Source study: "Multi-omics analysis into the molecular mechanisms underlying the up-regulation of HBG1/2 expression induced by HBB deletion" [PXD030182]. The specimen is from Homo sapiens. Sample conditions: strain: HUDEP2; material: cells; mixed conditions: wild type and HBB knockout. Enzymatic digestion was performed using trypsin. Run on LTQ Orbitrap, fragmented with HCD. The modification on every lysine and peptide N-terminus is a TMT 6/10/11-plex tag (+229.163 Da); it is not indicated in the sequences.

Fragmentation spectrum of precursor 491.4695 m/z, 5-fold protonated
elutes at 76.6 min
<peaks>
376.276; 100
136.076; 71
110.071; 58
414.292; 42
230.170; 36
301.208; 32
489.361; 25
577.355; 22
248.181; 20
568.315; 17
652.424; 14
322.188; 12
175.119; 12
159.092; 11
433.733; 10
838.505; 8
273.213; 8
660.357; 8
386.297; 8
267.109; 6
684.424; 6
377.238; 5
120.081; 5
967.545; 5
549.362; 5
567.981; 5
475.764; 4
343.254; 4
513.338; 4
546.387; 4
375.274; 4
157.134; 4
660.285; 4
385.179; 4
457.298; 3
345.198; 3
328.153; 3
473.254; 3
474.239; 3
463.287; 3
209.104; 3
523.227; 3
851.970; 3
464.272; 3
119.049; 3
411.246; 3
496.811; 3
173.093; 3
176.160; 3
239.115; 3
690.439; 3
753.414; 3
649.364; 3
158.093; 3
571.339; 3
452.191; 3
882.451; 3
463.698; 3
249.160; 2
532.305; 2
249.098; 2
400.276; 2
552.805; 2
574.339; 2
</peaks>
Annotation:
- y1, 376.276
- imm Y, 136.076
- imm H, 110.071
- b2, 414.292
- whole tag, 230.170
- b1, 301.208
- y2, 489.361
- b3, 577.355
- y3, 652.424
- imm W, 159.092
- y4, 838.505
- a1, 273.213
- a2, 386.297
- HE internal, 267.109
- y5, 967.545
- a3, 549.362
- y5-17^2, 475.764
- HA internal, 209.104
- y4-17^2, 411.246
- HE-28 internal, 239.115
- b4, 690.439
- AENH internal, 452.191
- y12^2, 882.451
- HE-18 internal, 249.098
- y6^2, 552.805
Candidate sequences:
* ALYLAENHAHHEWYLK, probability 99%
Elemental formula: C110[13C]8H171N27[15N]2O28
Theoretical neutral mass: 2452.3057 Da
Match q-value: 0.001
Protein match: Vacuolar protein sorting-associated protein 11 homolog (VPS11, Q9H270)
Location: 502-517
Observed mass: 2452.311 Da
Specificity: one end was not made by the enzyme
Residues the ladder does not order: A5-H10